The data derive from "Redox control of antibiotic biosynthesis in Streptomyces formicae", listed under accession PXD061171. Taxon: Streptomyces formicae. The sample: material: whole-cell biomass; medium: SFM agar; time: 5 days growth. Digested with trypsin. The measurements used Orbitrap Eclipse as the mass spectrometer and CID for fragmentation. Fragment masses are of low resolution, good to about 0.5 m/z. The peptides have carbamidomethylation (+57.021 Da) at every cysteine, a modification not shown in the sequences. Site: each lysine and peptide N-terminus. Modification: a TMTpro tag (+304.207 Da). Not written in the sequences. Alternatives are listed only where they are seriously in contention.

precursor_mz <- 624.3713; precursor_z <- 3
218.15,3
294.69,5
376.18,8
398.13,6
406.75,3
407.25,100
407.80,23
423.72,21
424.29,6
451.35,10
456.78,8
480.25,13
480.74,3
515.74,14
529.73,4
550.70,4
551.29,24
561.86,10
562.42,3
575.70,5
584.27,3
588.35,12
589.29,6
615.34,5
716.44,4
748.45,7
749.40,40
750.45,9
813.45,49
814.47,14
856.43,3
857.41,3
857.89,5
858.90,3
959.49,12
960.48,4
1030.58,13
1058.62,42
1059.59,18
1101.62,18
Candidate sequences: {"APFEPLVPGAHK": 0.99}
PTMs: only the fixed ones
Monoisotopic mass: 1870.0962 Da
Explained intensity: 74%
Backbone bonds with an ion: 8 of 11
Precursor neutral mass: 1870.092 Da
Ion assignments: 451.35 [y1 +K]; 588.35 [y2 +H]; 294.69 [y2^2]; 716.44 [y4 +GA]; 813.45 [y5 +P]; 407.25 [y5^2]; 456.78 [y6^2 +V]; 561.86 [y8^2 +PL]; 748.45 [y11^2 +PFE]; 376.18 [b1 +A]; 749.40 [b4 +PFE]; 423.72 [b5^2 +P]; 959.49 [b6 +L]; 480.25 [b6^2]; 1058.62 [b7 +V]; 529.73 [b7^2]; 1030.58 [a7]; 750.45 [b4 13C]; 814.47 [y5 13C]; 960.48 [b6 13C]; 1059.59 [b7 13C]